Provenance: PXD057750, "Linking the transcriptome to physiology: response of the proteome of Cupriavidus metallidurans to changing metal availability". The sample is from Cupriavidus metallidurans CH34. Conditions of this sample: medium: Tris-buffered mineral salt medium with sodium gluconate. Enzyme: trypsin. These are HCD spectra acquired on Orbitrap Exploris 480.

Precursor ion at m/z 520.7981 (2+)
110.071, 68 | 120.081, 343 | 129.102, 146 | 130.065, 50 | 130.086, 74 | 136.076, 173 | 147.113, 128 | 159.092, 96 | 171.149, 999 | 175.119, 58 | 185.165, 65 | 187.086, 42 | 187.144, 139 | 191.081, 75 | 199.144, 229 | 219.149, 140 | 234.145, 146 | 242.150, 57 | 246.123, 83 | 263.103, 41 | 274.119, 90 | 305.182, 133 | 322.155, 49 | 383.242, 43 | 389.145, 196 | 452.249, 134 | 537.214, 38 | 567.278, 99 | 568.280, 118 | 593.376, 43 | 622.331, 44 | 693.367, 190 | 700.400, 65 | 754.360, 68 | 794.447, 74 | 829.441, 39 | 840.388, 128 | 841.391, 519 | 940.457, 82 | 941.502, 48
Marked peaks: 147.113 [y1 +K], 383.242 [y3 +HV], 593.376 [y5 +PL], 794.447 [y7 +NS], 941.502 [y8 +F], 129.102 [y1-H2O], 130.086 [y1-NH3], 219.149 [a2], 110.071 [imm. H], 120.081 [imm. F]
Likeliest peptide: VFNSPLHVK (85%); other (15%)
Chemical formula: C49H77N13O12 | Mass error: +0.2 ppm | Share of listed intensity explained: 21% | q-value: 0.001 | Organism: Cupriavidus metallidurans | Precursor neutral mass: 1039.582 Da | Cleavage: one end was not made by the enzyme | Order not shown by the fragments: N3-S4, P5-L6, H7-V8